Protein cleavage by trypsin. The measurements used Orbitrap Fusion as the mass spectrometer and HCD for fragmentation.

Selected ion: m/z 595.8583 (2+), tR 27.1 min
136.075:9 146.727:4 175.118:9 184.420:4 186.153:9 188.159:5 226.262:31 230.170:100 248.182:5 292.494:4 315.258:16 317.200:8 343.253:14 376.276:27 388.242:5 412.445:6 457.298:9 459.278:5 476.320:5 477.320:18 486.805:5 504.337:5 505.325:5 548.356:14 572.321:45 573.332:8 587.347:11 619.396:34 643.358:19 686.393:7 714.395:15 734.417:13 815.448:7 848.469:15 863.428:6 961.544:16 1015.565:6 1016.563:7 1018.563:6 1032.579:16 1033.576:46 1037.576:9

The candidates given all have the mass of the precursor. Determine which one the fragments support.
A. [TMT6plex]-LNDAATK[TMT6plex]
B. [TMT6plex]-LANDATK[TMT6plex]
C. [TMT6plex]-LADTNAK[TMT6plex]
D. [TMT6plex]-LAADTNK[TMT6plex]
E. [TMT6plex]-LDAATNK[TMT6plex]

A, which is [TMT6plex]-LNDAATK[TMT6plex].

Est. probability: 99%
Marked peaks: intact tag (230.170), a1 (315.258), b1 (343.253), y1 (376.276), b2 (457.298), y2 (477.320), y3 (548.356), b3 (572.321), parent-17^2 (587.347), y4 (619.396), b4 (643.358), b5 (714.395), y5 (734.417), b6 (815.448), y6 (848.469)